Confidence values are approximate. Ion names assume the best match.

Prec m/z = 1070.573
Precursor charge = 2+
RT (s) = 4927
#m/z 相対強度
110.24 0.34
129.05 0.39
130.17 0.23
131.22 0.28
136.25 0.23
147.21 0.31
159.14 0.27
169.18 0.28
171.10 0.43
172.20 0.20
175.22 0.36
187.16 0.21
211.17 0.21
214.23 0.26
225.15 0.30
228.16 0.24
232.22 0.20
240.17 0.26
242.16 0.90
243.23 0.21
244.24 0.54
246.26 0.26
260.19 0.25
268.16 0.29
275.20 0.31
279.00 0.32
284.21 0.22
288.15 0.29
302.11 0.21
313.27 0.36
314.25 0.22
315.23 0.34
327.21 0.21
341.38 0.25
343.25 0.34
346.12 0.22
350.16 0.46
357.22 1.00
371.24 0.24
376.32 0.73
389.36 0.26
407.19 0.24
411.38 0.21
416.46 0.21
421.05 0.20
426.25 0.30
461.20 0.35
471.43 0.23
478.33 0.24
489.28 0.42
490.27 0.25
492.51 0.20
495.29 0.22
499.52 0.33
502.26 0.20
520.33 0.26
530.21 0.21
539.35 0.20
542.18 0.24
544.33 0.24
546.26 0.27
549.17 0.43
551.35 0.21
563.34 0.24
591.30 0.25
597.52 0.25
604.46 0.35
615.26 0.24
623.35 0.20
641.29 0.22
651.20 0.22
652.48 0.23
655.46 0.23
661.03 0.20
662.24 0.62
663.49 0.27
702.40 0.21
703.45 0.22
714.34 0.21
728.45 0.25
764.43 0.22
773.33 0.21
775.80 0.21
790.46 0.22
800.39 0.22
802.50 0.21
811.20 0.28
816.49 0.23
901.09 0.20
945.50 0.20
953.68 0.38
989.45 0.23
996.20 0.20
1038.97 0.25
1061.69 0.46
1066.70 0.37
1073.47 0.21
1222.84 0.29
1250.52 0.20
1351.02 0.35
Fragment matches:
147.21: y_1 +K
275.20: y_3 +GA
376.32: y_4 +T
489.28: y_5 +L
604.46: y_6 +D
703.45: y_7 +V
816.49: y_8 +L
953.68: y_9 +H
1066.70: y_10 +L
1222.84: y_12 +GV
1351.02: y_14 +GA
775.80: y_16++ +AQ
811.20: y_17++ +A
242.16: b_2 +LQ
357.22: b_3 +D
520.33: b_4 +Y
591.30: b_5 +A
662.24: b_6 +A
790.46: b_7 +Q
129.05: y_1-H2O
471.43: y_5-H2O
225.15: b_2-NH3
502.26: b_4-H2O
773.33: b_7-NH3
214.23: a_2
563.34: a_5
1061.69: parent-H2O++
110.24: imm(H)
136.25: imm(Y)
Best match: LQDYAAQGAGVLHLVDLTGAK
Probability correct: 99%
Formula: C95H154N26O30 | Theoretical neutral mass: 2139.1324 Da | Intensity explained: 37% | Backbone bonds with an ion: 16 of 20

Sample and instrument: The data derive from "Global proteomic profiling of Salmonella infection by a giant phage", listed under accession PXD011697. Recorded for this sample: organism: Salmonella enterica serovar Typhimurium; material: cells; medium: M9CA medium with glucose. The sample was digested using trypsin. Instrument used: Orbitrap Fusion Lumos. Fragment tolerance: 0.5 m/z.